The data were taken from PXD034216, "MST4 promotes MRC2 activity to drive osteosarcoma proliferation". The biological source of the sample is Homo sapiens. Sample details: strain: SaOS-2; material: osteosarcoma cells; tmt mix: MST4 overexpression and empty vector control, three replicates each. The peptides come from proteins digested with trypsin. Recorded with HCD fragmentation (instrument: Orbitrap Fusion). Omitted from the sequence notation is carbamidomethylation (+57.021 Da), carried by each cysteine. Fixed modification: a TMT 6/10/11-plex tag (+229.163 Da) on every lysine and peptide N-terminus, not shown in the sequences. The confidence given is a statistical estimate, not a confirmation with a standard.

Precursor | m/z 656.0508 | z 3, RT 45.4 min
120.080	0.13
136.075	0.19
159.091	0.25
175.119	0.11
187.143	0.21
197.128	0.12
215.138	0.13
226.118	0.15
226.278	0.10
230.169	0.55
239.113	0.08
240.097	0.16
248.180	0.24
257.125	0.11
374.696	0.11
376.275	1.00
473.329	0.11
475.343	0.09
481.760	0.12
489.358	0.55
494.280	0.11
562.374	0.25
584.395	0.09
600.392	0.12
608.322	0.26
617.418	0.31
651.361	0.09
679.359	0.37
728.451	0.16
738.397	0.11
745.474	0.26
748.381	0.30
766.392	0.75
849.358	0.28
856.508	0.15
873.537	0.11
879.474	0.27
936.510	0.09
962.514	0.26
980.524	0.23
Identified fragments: {"Imm-Y": 136.075, "internal IT-CO": 187.143, "internal IT-H2O": 197.128, "internal IT": 215.138, "whole tag": 230.169, "internal QQ": 257.125, "y1+": 376.275, "y2+": 489.358, "b2+": 494.280, "y3-NH3+": 600.392, "b3+": 608.322, "y3+": 617.418, "a4+": 651.361, "b4+": 679.359, "y4-NH3+": 728.451, "a5+": 738.397, "y4+": 745.474, "b5-H2O+": 748.381, "b5+": 766.392, "y5-NH3+": 856.508, "y5+": 873.537, "b6+": 879.474, "b7-H2O+": 962.514, "b7+": 980.524}
Top hit: TYNASITLQQQLK
ID confidence: 99%
PTMs: only the fixed ones; Intensity explained: 74%; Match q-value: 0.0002; From protein: DNA topoisomerase 1 (TOP1, P11387); Location: 591-603